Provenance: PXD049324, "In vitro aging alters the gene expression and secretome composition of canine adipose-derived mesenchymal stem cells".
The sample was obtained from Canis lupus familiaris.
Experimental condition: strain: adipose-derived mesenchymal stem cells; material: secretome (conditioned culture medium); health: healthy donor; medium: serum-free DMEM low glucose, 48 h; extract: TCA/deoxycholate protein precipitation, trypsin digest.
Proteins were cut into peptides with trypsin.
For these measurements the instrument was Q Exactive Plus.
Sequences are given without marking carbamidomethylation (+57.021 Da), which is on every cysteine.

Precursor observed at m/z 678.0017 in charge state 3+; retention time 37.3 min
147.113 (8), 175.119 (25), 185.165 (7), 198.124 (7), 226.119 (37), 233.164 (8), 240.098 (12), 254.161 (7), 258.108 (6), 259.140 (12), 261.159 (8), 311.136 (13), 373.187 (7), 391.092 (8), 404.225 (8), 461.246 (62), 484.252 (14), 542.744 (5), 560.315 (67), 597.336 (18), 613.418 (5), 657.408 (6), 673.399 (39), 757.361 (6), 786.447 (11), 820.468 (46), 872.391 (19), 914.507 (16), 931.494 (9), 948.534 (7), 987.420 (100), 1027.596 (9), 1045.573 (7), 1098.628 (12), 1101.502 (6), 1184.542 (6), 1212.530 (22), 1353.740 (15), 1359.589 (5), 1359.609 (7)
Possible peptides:
- RPTEICDDPQFIVGGATR, 99%
Modifications: only the fixed ones
Monoisotopic mass: 2030.9844 Da
Precursor error: -0.5 ppm
Explained intensity: 81%
Bond coverage: 13 of 17
Protein: Calpain-2 catalytic subunit (CAPN2, A0A8C0SUD0)
Location: 77-94
Protein's organism: Canis lupus
Neutral mass: 2030.983 Da
Order not shown by the fragments: R1-P2, T3-E4, G15-T17
Matched peaks: [(175.119, "y1"), (198.124, "PQ-CO internal"), (226.119, "PQ internal"), (233.164, "FI-CO internal"), (254.161, "b2"), (259.140, "y2-NH3"), (261.159, "FI internal"), (373.187, "PQF internal"), (391.092, "CDD internal"), (404.225, "y4"), (461.246, "y5"), (484.252, "b4"), (542.744, "b9^2"), (560.315, "y6"), (597.336, "b5"), (673.399, "y7"), (757.361, "b6"), (820.468, "y8"), (872.391, "b7"), (931.494, "y9-NH3"), (948.534, "y9"), (987.420, "b8"), (1045.573, "y10"), (1184.542, "a10"), (1212.530, "b10"), (1359.609, "b11")]